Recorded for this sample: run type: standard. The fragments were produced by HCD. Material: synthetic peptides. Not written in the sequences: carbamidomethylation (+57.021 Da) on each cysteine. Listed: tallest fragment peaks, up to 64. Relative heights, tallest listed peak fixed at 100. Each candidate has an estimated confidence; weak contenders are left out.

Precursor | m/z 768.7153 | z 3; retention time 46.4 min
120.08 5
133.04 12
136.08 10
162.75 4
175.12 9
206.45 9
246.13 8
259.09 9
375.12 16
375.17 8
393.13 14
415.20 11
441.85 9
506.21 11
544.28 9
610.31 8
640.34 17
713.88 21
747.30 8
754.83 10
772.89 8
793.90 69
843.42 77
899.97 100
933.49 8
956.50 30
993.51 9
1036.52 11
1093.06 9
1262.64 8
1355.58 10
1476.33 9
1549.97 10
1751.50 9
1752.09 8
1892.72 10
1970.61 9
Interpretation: MTCILVCFPGAPRPSEEAIR
Match probability: 0.90
Molecular formula: C99H162N28O29S3
Theoretical neutral mass: 2303.1225 Da
Precursor error: +0.7 ppm
Share of listed intensity explained: 69%
Cleavages seen: 8 of 19
Order taken from the database: M1-T2, P9-I19
Assignments: 120.08 (imm(F)), 133.04 (imm(C(cam))), 175.12 (y1), 259.09 (int EE), 375.12 (b3-H2O), 375.17 (int TCI), 393.13 (b3), 506.21 (b4), 640.34 (y12 2+), 713.88 (y13 2+), 793.90 (y14 2+), 843.42 (y15 2+), 899.97 (y16 2+), 956.50 (y17 2+), 1036.52 (y18 2+), 1262.64 (y12-NH3)